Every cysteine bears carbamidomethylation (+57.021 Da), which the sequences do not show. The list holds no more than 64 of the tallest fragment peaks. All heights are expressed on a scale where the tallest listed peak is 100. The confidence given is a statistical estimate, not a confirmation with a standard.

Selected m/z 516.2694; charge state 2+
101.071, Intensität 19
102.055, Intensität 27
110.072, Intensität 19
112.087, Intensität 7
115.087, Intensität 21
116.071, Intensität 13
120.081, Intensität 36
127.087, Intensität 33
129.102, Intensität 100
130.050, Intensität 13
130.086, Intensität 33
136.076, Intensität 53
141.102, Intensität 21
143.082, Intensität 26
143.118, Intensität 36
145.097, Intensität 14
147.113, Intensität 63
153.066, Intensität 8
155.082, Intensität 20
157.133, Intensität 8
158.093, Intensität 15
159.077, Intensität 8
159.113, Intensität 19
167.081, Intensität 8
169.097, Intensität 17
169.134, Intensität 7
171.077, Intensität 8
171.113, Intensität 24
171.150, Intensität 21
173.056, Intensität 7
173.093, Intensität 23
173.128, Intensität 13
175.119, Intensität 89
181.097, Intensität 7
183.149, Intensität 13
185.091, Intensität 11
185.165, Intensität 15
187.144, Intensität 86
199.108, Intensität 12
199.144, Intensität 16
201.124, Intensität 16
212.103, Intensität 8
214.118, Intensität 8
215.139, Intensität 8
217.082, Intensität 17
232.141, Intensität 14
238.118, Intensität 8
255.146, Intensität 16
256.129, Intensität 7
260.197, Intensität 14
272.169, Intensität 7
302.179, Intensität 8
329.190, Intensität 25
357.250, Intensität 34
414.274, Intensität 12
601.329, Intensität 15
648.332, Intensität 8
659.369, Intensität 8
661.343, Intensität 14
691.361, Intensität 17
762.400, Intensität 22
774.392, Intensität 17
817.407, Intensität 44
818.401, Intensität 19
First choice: [Acetyl]-SKDGALDGVK, toss-up, 40%; alternatively TISEVETPR, long shot, 15%
The evidence is split between these peptides.
Fragment assignments, assuming the first: 102.055 [a1] | 129.102 [y1-H2O] | 130.050 [b1] | 130.086 [y1-NH3] | 147.113 [y1] | 659.369 [y7] | 774.392 [y8]

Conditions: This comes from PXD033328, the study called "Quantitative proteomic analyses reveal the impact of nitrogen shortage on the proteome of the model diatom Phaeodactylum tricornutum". Organism of origin: Phaeodactylum tricornutum. The peptides come from proteins digested with trypsin. Instrument: Q Exactive HF; fragmentation: HCD.